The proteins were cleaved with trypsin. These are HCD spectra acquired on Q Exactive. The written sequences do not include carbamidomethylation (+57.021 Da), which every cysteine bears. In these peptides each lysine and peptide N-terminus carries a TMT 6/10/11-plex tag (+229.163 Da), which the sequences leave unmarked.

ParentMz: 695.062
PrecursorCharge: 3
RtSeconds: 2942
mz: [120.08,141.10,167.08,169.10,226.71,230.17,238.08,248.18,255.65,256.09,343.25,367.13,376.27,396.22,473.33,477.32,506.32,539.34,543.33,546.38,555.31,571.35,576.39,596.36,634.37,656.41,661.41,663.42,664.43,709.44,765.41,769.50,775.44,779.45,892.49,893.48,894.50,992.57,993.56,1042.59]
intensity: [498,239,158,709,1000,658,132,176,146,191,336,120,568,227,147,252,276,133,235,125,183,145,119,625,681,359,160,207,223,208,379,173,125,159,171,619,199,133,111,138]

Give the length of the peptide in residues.
The peptide has 15 residues.

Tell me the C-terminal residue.
K, lysine.

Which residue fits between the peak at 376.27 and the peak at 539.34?
gap=163.07; residue=tyrosine (Y); residue mass=163.06

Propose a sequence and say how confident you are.
ALELLGSEFNAIGYK
Confidence: high

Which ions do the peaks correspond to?
120.08 -> Imm-F, 230.17 -> cleaved tag, 376.27 -> y1, 539.34 -> y2, 543.33 -> b3, 596.36 -> y3, 656.41 -> b4, 709.44 -> y4, 769.50 -> b5, 1042.59 -> b8

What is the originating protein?
T7N9.21 (At1g27150, Q9LFX3), residues 376 to 390 (shared; other genes: 5).

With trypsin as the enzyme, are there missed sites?
The peptide contains none.

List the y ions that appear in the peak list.
y1, y2, y3 and y4.